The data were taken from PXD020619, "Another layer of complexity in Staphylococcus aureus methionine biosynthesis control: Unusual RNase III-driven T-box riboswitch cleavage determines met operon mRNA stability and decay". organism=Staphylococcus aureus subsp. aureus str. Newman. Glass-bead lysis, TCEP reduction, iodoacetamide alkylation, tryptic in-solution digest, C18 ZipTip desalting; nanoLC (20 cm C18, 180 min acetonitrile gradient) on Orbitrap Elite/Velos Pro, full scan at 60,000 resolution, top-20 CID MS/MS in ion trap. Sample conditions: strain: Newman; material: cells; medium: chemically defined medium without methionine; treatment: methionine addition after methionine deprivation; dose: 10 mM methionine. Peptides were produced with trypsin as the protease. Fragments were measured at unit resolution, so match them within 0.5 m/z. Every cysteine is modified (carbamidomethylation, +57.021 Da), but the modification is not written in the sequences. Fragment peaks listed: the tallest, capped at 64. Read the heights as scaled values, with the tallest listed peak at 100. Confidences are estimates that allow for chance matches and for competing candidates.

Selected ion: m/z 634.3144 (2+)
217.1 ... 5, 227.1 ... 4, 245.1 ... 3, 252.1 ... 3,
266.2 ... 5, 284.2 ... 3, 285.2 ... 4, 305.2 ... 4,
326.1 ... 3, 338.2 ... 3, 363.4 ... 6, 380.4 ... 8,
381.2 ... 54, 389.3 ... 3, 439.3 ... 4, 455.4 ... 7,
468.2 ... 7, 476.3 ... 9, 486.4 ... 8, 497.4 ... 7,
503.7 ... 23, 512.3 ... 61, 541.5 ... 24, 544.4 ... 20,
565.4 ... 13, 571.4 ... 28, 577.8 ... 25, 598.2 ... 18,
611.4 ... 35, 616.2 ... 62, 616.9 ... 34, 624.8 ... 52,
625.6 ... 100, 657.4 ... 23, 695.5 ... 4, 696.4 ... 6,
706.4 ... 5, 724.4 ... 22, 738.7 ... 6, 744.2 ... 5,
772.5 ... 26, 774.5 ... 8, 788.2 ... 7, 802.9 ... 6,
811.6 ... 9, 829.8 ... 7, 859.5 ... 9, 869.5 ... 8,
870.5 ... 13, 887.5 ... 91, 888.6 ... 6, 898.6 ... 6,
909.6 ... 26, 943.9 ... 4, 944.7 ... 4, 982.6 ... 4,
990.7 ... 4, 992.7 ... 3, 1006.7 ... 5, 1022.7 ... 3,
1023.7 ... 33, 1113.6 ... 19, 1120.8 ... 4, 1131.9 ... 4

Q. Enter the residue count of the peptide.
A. Number of residues: 10.

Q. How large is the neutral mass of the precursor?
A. The m/z less the proton mass (1.00728), all multiplied by 2, is 1266.614 Da.

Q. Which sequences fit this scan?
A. LMNHDLYPEK(+8)
Probability: 99%

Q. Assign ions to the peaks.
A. 284.2: y2 | 381.2: y3 | 544.4: y4 | 657.4: y5 | 772.5: y6 | 909.6: y7 | 455.4: y7 2+ | 1023.7: y8 | 512.3: y8 2+ | 577.8: y9 2+ | 611.4: b5 | 724.4: b6 | 887.5: b7 | 1113.6: b9 | 266.2: y2-H2O | 363.4: y3-H2O | 706.4: b6-H2O | 869.5: b7-H2O | 870.5: b7-NH3 | 696.4: a6 | 859.5: a7 | 625.6: precursor-H2O 2+ | 888.6: b7 isotope